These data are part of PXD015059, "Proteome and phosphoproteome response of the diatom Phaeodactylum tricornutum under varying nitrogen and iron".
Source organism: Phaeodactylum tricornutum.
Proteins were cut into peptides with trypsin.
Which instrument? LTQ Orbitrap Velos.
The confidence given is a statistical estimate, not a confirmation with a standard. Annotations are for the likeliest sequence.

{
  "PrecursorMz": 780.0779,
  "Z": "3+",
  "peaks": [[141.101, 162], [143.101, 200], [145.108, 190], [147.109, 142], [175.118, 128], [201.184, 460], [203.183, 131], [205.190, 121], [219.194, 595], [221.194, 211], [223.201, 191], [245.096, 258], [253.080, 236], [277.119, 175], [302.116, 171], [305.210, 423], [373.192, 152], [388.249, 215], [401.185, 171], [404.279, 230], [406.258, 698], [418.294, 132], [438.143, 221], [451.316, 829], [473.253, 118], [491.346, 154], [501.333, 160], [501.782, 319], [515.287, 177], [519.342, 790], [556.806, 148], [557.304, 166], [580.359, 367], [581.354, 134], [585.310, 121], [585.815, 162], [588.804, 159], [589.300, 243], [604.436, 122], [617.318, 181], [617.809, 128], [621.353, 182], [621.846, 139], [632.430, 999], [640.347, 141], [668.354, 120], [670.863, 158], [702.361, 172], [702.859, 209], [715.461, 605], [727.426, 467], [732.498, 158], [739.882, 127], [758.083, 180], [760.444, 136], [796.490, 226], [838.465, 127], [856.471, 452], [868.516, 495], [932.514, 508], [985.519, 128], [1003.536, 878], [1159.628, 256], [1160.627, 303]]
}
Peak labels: 451.316 y1 +K(itraq8), 580.359 y2 +E, 727.426 y3 +F, 856.471 y4 +E, 1003.536 y5 +F, 1159.628 y7 +GV, 702.361 y9^2+ +PM(ox), 406.258 b1 +(itraq8)-T, 519.342 b2 +I, 632.430 b3 +I, 838.465 y4-H2O, 985.519 y5-H2O, 501.333 b2-H2O, 491.346 a2, 604.436 a3, 302.116 GPM(ox) internal, 401.185 PM(ox)GV internal, 305.210 cleaved tag, 702.859 y9^2+ iso1, 1160.627 y7 iso1
Peptide call: (itraq8)-TIIMN(deam)GPM(ox)GVFEFEK(itraq8)
Chance of being right: 0.85
Calculated mass: 2337.2210 Da
Backbone bonds with an ion: 10 of 14
Protein match: Phosphoglycerate kinase (PGK1, Q9M7P7)
Neutral mass: 2337.212 Da